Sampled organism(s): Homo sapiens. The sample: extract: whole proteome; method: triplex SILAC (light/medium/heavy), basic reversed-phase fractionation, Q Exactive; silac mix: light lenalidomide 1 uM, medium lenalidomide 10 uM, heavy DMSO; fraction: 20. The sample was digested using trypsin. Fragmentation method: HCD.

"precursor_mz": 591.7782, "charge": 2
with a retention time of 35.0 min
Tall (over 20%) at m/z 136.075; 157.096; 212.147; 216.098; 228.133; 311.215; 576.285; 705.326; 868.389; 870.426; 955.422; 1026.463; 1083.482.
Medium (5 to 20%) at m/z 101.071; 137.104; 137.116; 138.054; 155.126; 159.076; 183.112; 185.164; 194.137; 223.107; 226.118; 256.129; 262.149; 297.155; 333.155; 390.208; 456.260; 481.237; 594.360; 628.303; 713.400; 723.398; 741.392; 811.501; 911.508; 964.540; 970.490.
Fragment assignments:
262.149	y2 +SR
390.208	y3 +Q
576.285	y4 +W
705.326	y5 +E
868.389	y6 +Y
955.422	y7 +S
1026.463	y8 +A
1083.482	y9 +G
157.096	b2 +VG
228.133	b3 +A
297.155	b4-H2O
159.076	internal AS
216.098	internal QS
101.071	Imm-Q
136.075	Imm-Y
Suggested sequence: VGASYEWQSR
Conf.: high, 99%
Organism: Homo sapiens; Observed mass: 1181.542 Da